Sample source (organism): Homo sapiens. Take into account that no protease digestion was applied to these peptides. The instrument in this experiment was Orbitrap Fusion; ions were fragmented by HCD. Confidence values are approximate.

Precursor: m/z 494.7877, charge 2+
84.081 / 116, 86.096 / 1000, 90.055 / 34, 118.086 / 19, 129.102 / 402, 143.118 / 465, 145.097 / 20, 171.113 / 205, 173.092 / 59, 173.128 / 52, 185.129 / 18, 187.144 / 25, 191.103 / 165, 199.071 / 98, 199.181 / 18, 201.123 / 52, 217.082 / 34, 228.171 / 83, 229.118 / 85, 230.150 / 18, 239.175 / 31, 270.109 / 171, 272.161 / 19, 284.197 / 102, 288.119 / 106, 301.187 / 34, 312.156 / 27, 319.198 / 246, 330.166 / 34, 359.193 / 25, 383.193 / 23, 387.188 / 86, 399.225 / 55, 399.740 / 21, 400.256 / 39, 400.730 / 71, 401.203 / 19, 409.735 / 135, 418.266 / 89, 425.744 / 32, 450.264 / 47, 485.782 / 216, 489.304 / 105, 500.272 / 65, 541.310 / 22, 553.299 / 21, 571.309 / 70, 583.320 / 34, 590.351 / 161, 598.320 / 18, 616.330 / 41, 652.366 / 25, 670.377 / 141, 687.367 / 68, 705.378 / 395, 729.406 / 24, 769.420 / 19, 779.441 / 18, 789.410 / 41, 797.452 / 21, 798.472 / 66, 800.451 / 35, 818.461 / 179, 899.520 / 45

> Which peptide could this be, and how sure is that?
  GLIDTAVKTA, probability 0.99

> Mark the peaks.
| m/z | ion |
|---|---|
| 86.10 | imm L/I |
| 143.12 | a2 |
| 705.38 | y7 |
| 319.20 | y3 |
| 485.78 | precursor-H2O^2+ |
| 171.11 | b2 |
| 818.46 | y8 |
| 270.11 | int(DTA-H2O) |
| 191.10 | y2 |
| 590.35 | y6 |
| 670.38 | b7 |
| 409.74 | y8^2+ |
| 84.08 | imm K-NH3 |
| 288.12 | int(DTA) |
| 489.30 | y5 |
| 284.20 | b3 |
| 199.07 | int(DT-H2O) |
| 418.27 | y4 |
| 387.19 | int(DTAV) |
| 229.12 | int(ID) |
| 228.17 | int(VK) |
| 400.73 | y8-H2O^2+ |
| 571.31 | b6 |
| 687.37 | y7-H2O |
| 798.47 | b8 |
| 500.27 | b5 |
| 173.09 | y2-H2O |
| 399.23 | b4 |
| 201.12 | int(ID-CO) |
| 450.26 | b9^2+ |
| 899.52 | b9 |
| 400.26 | y4-H2O |
| 800.45 | y8-H2O |
| 330.17 | int(IDT) |
| 217.08 | int(DT) |
| 301.19 | y3-H2O |
| 90.06 | y1 |
| 312.16 | int(IDT-H2O) |
| 652.37 | b7-H2O |
| 553.30 | b6-H2O |
| 399.74 | b8^2+ |
| 401.20 | int(IDTA) |
| 272.16 | int(TAV) |
| 230.15 | int(KT) |

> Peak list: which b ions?
b2, b3, b4, b5, b6, b7, b8 and b9.

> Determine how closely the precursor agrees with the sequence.
With a calculated m/z of 494.7873, the error comes to +0.8 ppm.